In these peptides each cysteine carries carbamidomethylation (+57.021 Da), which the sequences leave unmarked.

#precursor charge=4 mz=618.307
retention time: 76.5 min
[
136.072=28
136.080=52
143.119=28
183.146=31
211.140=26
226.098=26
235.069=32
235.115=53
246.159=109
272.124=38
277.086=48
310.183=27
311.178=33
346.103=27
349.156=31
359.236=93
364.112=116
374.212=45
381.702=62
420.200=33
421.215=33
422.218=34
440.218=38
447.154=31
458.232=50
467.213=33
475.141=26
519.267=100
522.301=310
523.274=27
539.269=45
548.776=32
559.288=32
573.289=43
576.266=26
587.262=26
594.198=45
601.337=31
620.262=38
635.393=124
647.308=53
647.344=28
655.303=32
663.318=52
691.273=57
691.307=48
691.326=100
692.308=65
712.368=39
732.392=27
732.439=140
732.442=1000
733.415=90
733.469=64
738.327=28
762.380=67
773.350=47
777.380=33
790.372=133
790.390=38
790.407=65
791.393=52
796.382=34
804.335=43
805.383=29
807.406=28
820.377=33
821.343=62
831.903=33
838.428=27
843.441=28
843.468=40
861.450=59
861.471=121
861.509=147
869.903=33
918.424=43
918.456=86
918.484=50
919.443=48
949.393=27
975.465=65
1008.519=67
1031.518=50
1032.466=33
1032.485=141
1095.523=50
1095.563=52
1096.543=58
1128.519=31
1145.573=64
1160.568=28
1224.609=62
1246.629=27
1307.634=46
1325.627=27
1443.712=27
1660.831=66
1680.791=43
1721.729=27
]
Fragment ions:
y2 +AR: 246.159
y3 +I: 359.236
y4 +Y: 522.301
y5 +L: 635.393
y6 +P: 732.439
y7 +E: 861.471
y8 +M[Oxidation]: 1008.519
y9 +S: 1095.563
y10 +E: 1224.609
y11 +T: 1325.627
y11++: 663.318
b3 +GDV: 272.124
b7: 691.307
b8 +V: 790.390
b9 +Q: 918.456
b10 +G: 975.465
b11 +G: 1032.485
b12 +I: 1145.573
b12++: 573.289
b13 +T: 1246.629
b16++ +ESM[Oxidation]: 805.383
b17++ +E: 869.903
b18++ +P: 918.424
y7-H2O: 843.468
y9-H2O++: 539.269
y11-H2O: 1307.634
y15-H2O++: 831.903
b8-NH3: 773.350
b17-NH3: 1721.729
int PHNA: 420.200
int HNAV: 422.218
int PHNAV: 519.267
What it could be:
1. GDVPHNAVQGGITESM[Oxidation]EPLYIAR: confident
Modifications: oxidation on M16
Theoretical neutral mass: 2469.1958 Da
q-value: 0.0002
Protein: DM9 domain-containing protein (D915_002121, A0A4E0RKT4)
Location: 146-168
Organism: Fasciola hepatica
Observed mass: 2469.199 Da
Residues the ladder does not order: G1-V3, P4-A7, A22-R23

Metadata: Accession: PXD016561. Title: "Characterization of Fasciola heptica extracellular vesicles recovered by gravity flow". The biological material was derived from Fasciola hepatica. The sample: material: extracellular vesicles from excretory-secretory products; time: adult stage, 5 h culture; extract: gravity flow dialysis isolation. Proteins were proteolysed with trypsin.